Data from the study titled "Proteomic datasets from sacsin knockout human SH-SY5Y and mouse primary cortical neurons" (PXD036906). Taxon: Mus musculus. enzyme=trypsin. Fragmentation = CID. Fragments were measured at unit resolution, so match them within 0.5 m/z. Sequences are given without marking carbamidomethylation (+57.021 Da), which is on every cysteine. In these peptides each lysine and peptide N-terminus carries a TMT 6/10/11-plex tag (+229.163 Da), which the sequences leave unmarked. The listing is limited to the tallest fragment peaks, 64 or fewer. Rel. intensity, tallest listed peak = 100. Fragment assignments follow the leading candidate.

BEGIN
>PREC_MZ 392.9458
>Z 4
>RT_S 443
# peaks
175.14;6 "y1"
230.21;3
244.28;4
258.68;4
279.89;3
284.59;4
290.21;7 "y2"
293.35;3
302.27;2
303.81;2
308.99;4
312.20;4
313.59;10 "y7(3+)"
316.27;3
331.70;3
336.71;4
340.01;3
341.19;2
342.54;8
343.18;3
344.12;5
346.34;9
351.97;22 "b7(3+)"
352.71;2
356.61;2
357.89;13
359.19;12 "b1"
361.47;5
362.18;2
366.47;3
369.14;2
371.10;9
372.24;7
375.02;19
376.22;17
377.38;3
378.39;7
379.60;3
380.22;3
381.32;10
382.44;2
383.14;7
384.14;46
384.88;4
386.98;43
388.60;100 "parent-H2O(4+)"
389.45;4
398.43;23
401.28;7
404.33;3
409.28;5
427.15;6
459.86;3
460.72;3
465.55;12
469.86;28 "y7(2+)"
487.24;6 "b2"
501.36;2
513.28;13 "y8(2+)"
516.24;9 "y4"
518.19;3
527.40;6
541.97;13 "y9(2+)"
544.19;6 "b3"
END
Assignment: EQGSHREPEDR
Confidence: 99%
Modified residues: only the fixed ones
Chemical formula: C60[13C]4H102N21[15N]O24
Theoretical neutral mass: 1567.7542 Da
Error: -0.1 ppm
Bonds covered: 7 of 10
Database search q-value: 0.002
Order not shown by the fragments: H5-E7, P8-E9